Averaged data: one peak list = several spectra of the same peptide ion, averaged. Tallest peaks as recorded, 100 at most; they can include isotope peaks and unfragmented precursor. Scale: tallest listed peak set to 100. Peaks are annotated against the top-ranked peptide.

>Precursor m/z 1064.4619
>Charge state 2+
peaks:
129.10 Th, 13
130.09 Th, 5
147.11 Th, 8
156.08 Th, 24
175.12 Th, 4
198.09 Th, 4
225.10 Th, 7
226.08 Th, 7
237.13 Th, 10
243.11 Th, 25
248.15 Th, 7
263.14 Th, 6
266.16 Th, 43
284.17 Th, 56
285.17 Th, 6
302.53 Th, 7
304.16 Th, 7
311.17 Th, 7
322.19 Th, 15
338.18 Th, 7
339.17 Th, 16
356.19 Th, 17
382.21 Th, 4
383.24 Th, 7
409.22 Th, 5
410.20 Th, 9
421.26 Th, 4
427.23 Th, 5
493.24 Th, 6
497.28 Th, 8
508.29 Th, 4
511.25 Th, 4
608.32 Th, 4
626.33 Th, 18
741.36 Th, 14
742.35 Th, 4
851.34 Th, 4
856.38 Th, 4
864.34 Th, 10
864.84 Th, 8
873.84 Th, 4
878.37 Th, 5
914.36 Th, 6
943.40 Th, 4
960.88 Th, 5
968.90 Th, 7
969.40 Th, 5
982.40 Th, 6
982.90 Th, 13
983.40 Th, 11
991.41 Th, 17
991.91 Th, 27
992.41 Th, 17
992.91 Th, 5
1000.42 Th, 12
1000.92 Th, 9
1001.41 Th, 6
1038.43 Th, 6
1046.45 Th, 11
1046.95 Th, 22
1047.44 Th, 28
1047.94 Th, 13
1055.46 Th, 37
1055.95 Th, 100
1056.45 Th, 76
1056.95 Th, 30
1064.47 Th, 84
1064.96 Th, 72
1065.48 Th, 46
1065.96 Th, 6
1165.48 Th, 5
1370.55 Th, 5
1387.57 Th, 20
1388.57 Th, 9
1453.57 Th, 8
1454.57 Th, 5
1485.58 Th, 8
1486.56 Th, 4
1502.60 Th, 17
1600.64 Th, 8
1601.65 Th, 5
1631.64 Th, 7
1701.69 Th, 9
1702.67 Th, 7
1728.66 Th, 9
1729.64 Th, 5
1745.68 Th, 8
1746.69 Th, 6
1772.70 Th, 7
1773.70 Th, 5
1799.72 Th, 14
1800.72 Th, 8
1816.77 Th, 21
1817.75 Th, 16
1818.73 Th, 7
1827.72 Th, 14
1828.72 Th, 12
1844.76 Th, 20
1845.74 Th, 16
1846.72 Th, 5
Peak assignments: 147.11 [y1], 284.17 [y2], 383.24 [y3], 497.28 [y4], 626.33 [y5], 741.36 [y6], 878.37 [y7], 1165.48 [y9], 1453.57 [y11], 1600.64 [y12], 1701.69 [y13], 851.34 [y13²⁺], 1772.70 [y14], 943.40 [y15²⁺], 1000.42 [y16²⁺], 243.11 [b2], 356.19 [b3], 427.23 [b4], 1387.57 [b11], 1502.60 [b12], 1631.64 [b13], 1745.68 [b14], 1844.76 [b15], 991.41 [b16²⁺], 129.10 [y1-H2O], 130.09 [y1-NH3], 266.16 [y2-H2O], 608.32 [y5-H2O], 991.91 [y16-NH3²⁺], 225.10 [b2-H2O], 226.08 [b2-NH3], 338.18 [b3-H2O], 339.17 [b3-NH3], 409.22 [b4-H2O], 410.20 [b4-NH3], 511.25 [b5-NH3], 1370.55 [b11-NH3], 1485.58 [b12-NH3], 1728.66 [b14-NH3], 1827.72 [b15-NH3], 982.40 [b16-H2O²⁺], 982.90 [b16-NH3²⁺], 1816.77 [a15], 1055.46 [p-H2O²⁺], 1055.95 [p-NH3²⁺], 1064.47 [p²⁺], 237.13 [internal VH], 285.17 [y2 iso1], 742.35 [y6 iso1], 983.40 [b16-NH3²⁺ iso1], 992.41 [y16-NH3²⁺ iso1], 992.91 [y16-NH3²⁺ iso2], 1000.92 [y16²⁺ iso1], 1001.41 [y16²⁺ iso2], 1056.45 [p-NH3²⁺ iso1], 1056.95 [p-NH3²⁺ iso2], 1064.96 [p²⁺ iso1], 1065.48 [p²⁺ iso2], 1065.96 [p²⁺ iso3], 1388.57 [b11 iso1], 1454.57 [y11 iso1], 1486.56 [b12-NH3 iso1], 1601.65 [y12 iso1], 1702.67 [y13 iso1], 1729.64 [b14-NH3 iso1], 1746.69 [b14 iso1], 1773.70 [y14 iso1], 1817.75 [a15 iso1], 1818.73 [a15 iso2], 1828.72 [b15-NH3 iso1], 1845.74 [b15 iso1], 1846.72 [b15 iso2]
Potential peptides:
- QNLATFC(cam)QTWDDENVHK with a sodium ion in place of a proton (+21.982 Da); the site is not settled: 99%

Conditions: The sample was prepared from Escherichia coli. MS/MS fragmentation: HCD.